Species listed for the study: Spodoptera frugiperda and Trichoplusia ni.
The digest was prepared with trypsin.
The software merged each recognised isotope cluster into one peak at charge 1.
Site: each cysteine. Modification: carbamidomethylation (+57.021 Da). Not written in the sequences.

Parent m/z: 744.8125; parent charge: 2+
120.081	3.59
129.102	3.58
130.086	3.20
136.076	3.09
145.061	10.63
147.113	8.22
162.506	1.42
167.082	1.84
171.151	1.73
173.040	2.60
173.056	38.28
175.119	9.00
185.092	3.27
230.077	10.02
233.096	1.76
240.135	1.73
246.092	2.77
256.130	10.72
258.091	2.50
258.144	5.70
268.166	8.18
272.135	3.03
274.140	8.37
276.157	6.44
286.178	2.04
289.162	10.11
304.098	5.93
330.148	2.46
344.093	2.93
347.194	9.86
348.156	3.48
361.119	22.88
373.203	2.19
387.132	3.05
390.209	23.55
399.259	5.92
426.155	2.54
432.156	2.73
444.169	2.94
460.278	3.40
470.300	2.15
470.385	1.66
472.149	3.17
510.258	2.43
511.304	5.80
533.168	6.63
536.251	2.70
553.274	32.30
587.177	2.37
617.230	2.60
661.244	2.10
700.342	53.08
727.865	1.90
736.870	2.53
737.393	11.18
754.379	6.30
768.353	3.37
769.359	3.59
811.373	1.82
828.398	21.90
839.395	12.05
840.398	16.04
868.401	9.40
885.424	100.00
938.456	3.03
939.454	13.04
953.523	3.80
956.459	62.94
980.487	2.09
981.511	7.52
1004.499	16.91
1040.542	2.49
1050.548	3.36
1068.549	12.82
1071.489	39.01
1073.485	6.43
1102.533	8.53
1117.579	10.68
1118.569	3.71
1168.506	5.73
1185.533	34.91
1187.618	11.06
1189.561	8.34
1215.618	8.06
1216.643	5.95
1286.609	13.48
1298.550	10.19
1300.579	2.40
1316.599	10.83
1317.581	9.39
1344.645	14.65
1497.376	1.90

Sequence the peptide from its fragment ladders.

The precursor appears at m/z 744.8125 with charge 2+; its neutral mass is 1487.610 Da.

y series, read from the C-terminus, starting from water plus a proton (19.018):
y1 175.119: +156.101 = R
y2 289.162: +114.043 = N
y3 390.209: +101.047 = T
y4 553.274: +163.065 = Y
y5 700.342: +147.068 = F
y6 828.398: +128.056 = Q
y7 885.424: +57.026 = G
y8 956.459: +71.035 = A
y9 1071.489: +115.030 = D
y10 1185.533: +114.044 = N
The gap from the last y ion to the whole peptide (MH+) is 303.08, which corresponds to an unread stretch

b ladder, starting at 1.007 for a proton, read from the N-terminus:
b? 173.056: +172.049 = a mass that would fit D + G
b? 304.098: +131.042 = M
b? 533.168: +229.070 = a mass that would fit D + N

Sequence with mass gaps: [172.049]MNDAGQFYTNR.

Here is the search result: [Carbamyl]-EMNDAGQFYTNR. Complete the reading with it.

The gap of 172.049 is [Carbamyl]-E, calculated 172.048.
Peptide mass: 1487.610 Da (calculated).

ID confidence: 0.90
Fragment assignments: 120.081 -> Imm-F, 136.076 -> Imm-Y, 145.061 -> a1, 173.056 -> b1, 175.119 -> y1, 230.077 -> int(ND), 246.092 -> int(MN), 272.135 -> y2-NH3, 289.162 -> y2, 304.098 -> b2, 361.119 -> int(MND), 390.209 -> y3, 432.156 -> int(MNDA), 533.168 -> b4, 536.251 -> y9(2+), 553.274 -> y4, 587.177 -> b5-NH3, 700.342 -> y5, 811.373 -> y6-NH3, 828.398 -> y6, 868.401 -> y7-NH3, 885.424 -> y7, 938.456 -> y8-H2O, 956.459 -> y8, 1071.489 -> y9, 1168.506 -> y10-NH3, 1185.533 -> y10, 1298.550 -> y11-H2O